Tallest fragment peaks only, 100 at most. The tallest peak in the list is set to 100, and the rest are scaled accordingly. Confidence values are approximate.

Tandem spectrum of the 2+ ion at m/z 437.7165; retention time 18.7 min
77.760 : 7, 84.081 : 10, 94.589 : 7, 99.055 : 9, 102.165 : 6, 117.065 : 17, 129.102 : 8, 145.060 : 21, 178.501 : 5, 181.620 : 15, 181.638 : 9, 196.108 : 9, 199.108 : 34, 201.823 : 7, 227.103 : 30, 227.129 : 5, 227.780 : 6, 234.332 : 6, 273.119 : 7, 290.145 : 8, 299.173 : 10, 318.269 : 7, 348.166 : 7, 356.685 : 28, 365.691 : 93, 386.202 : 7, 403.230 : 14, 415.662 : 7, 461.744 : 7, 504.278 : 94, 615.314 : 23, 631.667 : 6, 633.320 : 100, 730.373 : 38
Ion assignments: 290.15 [y2 +RD] | 403.23 [y3 +L] | 504.28 [y4 +T] | 633.32 [y5 +E] | 730.37 [y6 +P] | 365.69 [y6^2] | 145.06 [b2 +GS] | 273.12 [y2-NH3] | 386.20 [y3-NH3] | 615.31 [y5-H2O] | 356.69 [y6-H2O^2] | 117.07 [a2] | 199.11 [int(PE-CO)] | 227.10 [int(PE)]
Suggested sequence: GSPETLRD, 0.99
Modified residues: none
Calculated mass: 873.4192 Da
Precursor mass error: -0.9 ppm
Explained intensity: 77%
Bonds covered: 5 of 7
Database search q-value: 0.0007
Cleavage: one end was not made by the enzyme
Residues whose order the peaks leave open: G1-S2, R7-D8

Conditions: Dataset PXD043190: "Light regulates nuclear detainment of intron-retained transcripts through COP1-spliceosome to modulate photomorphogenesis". Sampled organism(s): Arabidopsis thaliana. The sample: genotype: DCS2 overexpression (YFP tag); treatment: immunoprecipitation bait DCS2 (YFP tag). Peptides were produced with trypsin as the protease. Instrument = Orbitrap Fusion; fragmentation = HCD.